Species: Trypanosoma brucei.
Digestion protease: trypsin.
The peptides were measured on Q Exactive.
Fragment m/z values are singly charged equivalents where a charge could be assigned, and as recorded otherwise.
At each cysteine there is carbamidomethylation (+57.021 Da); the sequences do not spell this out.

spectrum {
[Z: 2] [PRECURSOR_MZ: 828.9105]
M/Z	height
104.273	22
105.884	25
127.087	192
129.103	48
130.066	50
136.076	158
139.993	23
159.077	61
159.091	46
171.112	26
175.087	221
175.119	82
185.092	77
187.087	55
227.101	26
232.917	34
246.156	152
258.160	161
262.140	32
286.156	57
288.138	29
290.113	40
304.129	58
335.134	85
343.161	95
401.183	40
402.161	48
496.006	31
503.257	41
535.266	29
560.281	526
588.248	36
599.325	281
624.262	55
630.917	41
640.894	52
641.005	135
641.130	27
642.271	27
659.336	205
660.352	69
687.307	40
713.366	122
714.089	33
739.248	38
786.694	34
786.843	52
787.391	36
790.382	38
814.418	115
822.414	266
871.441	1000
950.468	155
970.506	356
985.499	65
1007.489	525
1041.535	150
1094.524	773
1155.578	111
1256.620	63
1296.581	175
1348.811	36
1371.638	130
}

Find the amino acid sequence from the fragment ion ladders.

The precursor has m/z 828.9105 and charge 2+, which gives a neutral mass of 1655.806 Da.

From the C-terminus, the y series, with water plus one proton (19.018) as its origin:
y1 175.119: +156.101 = R
y2 246.156: +71.037 = A
y 599.325: +353.169 = a gap that this step does not resolve
y 713.366: +114.041 = N
y 814.418: +101.052 = T
y 871.441: +57.023 = G
y 970.506: +99.065 = V
y 1041.535: +71.029 = A
y 1155.578: +114.043 = N
y 1256.620: +101.042 = T
y 1371.638: +115.018 = D
The whole peptide (MH+) lies 285.18 above the last y ion, matching a gap that this step does not resolve

b series read N-terminus first; origin at a proton (1.007):
b2 286.156: +285.149 = tentatively E + R, or V + W, order unknown
b3 401.183: +115.027 = D
b 687.307: +286.124 = a gap that this step does not resolve

Together the steps give <gap 285.149>DTNAVGTN<gap 353.169>AR, with each open stretch written as its mass.

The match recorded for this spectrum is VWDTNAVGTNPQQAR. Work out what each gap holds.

- VW: calculated 285.148, observed 285.149
- PQQ: calculated 353.170, observed 353.169
The whole peptide comes to 1655.802 Da, against 1655.806 measured.

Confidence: high
Interpreted peaks: 159.091 [W immonium] | 175.119 [y1] | 246.156 [y2] | 258.160 [a2] | 286.156 [b2] | 401.183 [b3] | 402.161 [internal DTNA] | 599.325 [y5] | 687.307 [b6] | 713.366 [y6] | 814.418 [y7] | 871.441 [y8] | 970.506 [y9] | 1041.535 [y10] | 1155.578 [y11] | 1256.620 [y12] | 1371.638 [y13]